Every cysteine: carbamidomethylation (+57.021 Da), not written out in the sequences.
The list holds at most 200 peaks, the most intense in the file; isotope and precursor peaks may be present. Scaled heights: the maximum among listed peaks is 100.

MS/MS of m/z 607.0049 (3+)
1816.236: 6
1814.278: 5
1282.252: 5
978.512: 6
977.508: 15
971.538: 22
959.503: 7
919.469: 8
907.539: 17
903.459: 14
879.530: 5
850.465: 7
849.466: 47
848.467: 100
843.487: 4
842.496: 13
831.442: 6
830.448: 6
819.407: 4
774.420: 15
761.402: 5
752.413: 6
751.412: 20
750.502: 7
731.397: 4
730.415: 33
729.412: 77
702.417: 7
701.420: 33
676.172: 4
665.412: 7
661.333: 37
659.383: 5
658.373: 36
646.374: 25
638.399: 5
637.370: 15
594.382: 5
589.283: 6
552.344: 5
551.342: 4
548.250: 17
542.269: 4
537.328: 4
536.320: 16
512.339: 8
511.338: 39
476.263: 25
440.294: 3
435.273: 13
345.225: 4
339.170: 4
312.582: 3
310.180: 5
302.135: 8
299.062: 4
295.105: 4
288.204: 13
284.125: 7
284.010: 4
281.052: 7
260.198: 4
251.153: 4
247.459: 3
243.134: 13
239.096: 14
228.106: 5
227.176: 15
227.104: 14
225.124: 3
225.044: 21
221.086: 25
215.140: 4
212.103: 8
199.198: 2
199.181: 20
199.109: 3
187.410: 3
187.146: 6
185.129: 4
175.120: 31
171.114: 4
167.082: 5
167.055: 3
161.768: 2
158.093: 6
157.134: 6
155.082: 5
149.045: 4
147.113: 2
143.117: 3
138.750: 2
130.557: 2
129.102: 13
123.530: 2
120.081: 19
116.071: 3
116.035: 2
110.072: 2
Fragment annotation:
m/z 120.081: immonium F
m/z 143.117: int LG-CO
m/z 157.134: int LA-CO
m/z 158.093: y1-NH3
m/z 171.114: int LG
m/z 175.120: y1
m/z 185.129: int LA
m/z 199.109: int EP-CO
m/z 212.103: int PN
m/z 215.140: int LE-CO
m/z 225.124: int LE-H2O
m/z 227.104: int EP
m/z 228.106: int EP isotope
m/z 243.134: int LE
m/z 288.204: y2
m/z 310.180: y5-H2O 2+
m/z 435.273: y3
m/z 511.338: b5
m/z 512.339: b5 isotope
m/z 536.320: y4
m/z 537.328: y4 isotope
m/z 637.370: y5
m/z 658.373: b6
m/z 665.412: b7-CH4SO
m/z 701.420: a7
m/z 702.417: a7 isotope
m/z 729.412: b7
m/z 730.415: b7 isotope
m/z 751.412: y6
m/z 752.413: y6 isotope
m/z 830.448: y7-H2O
m/z 831.442: y7-NH3
m/z 842.496: b8
m/z 848.467: y7
m/z 849.466: y7 isotope
m/z 850.465: y7 2nd isotope
m/z 907.539: b9-CH4SO
m/z 959.503: y8-H2O
m/z 971.538: b9
m/z 977.508: y8
m/z 978.512: y8 isotope
Top hit: RLGLAM[+15.9949]ALEPNTTFLR [confident]
Modifications: oxidation on M6
Elemental formula: C80H135N23O23S
Calculated mass: 1817.9822 Da
Matched intensity: 61%
Bonds covered: 11 of 15
From protein: Fanconi anemia group E protein (FANCE, Q9HB96)
Location: 509-524
Order not fixed by the main ion series: R1-A5

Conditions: Source organism: Homo sapiens. Fragmentation was done with HCD.